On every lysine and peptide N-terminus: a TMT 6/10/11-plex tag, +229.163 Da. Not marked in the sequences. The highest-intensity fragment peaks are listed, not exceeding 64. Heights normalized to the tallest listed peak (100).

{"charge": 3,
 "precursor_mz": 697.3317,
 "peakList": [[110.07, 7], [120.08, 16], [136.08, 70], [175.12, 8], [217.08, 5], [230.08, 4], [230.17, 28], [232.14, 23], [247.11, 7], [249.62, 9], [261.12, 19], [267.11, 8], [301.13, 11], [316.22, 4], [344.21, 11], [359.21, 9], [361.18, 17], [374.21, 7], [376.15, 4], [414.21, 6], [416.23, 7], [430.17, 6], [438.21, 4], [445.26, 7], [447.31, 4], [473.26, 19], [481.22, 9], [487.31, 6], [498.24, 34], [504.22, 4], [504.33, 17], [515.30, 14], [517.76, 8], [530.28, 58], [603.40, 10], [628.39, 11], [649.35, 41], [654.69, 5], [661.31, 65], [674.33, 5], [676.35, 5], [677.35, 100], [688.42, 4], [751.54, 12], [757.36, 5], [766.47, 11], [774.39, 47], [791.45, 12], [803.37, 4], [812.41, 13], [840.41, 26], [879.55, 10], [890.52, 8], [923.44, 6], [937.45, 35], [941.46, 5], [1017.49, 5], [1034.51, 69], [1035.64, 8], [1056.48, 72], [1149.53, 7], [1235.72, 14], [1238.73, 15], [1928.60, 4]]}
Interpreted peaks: [(175.12, "y1"), (232.14, "y2"), (361.18, "y3"), (498.24, "y4"), (249.62, "y4++"), (661.31, "y5"), (774.39, "y6"), (937.45, "y7"), (1034.51, "y8"), (517.76, "y8++"), (1149.53, "y9"), (344.21, "b1"), (473.26, "b2"), (530.28, "b3"), (677.35, "b4"), (840.41, "b5"), (941.46, "b6"), (1056.48, "b7"), (481.22, "y4-NH3"), (757.36, "y6-NH3"), (1017.49, "y8-NH3"), (923.44, "b6-H2O"), (316.22, "a1"), (445.26, "a2"), (649.35, "a4"), (812.41, "a5"), (217.08, "TD internal"), (261.12, "PY internal"), (267.11, "HE internal"), (301.13, "YH internal"), (374.21, "PYL internal"), (376.15, "DPY internal"), (414.21, "LYH internal"), (430.17, "YHE internal"), (674.33, "PYLYH internal"), (803.37, "PYLYHE internal"), (110.07, "Imm-H"), (120.08, "Imm-F"), (136.08, "Imm-Y"), (230.17, "intact tag")]
Shortlist:
1. NEGFYTDPYLYHEGR - 99%
Calculated monoisotopic mass: 2088.9744 Da
Backbone bonds with an ion: 14 of 14
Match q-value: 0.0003
Precursor neutral mass: 2088.973 Da
Order not fixed by the main ion series: none

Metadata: The sample originates from Canis lupus familiaris. The sample: strain: MDCK-II. For digestion, trypsin was used. Acquisition was done on Orbitrap Fusion Lumos.